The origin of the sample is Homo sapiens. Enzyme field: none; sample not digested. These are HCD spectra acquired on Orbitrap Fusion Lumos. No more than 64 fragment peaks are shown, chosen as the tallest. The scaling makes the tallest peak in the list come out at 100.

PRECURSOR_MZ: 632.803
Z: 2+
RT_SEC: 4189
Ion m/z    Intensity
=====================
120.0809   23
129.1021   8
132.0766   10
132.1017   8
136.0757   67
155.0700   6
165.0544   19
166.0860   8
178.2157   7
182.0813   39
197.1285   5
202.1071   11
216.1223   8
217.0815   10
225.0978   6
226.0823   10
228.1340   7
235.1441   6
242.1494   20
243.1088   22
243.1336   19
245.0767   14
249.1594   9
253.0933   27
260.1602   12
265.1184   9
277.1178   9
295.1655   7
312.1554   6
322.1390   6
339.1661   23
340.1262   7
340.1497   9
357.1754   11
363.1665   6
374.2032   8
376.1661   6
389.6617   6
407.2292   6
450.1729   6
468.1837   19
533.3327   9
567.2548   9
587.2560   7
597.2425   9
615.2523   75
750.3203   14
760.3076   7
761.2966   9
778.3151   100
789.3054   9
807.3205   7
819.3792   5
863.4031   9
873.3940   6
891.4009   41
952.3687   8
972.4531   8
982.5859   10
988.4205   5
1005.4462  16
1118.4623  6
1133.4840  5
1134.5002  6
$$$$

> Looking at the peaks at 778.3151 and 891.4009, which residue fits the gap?
Gap of 113.0858 observed, consistent with residue mass 113.0841 for leucine or isoleucine (L/I).

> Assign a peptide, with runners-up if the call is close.
DHSQFYLNQL
How sure: 0.99

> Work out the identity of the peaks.
778.32 b6; 615.25 b5; 136.08 imm. Y; 891.40 b7; 253.09 b2; 120.08 imm. F; 243.11 internal NQ; 242.15 y2-H2O; 243.13 y2-NH3; 468.18 b4; 1005.45 b8; 750.32 a6; 260.16 y2; 357.18 y3-NH3; 761.30 b6-NH3; 567.25 b9++; 863.40 a7; 597.24 b5-H2O; 374.20 y3; 132.10 y1; 228.13 internal LN; 587.26 a5; 760.31 b6-H2O; 340.13 b3; 873.39 b7-H2O; 363.17 internal SQF; 389.66 b6++; 225.10 a2; 450.17 b4-H2O; 988.42 b8-NH3

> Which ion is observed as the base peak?
Assignment for m/z 778.3151: b6, i.e. the first 6 residues (DHSQFY), charge 1+.

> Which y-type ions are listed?
y1, y2 and y3.

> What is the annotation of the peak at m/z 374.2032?
The ion y3 accounts for m/z 374.2032: the last 3 residues (NQL), charge 1+.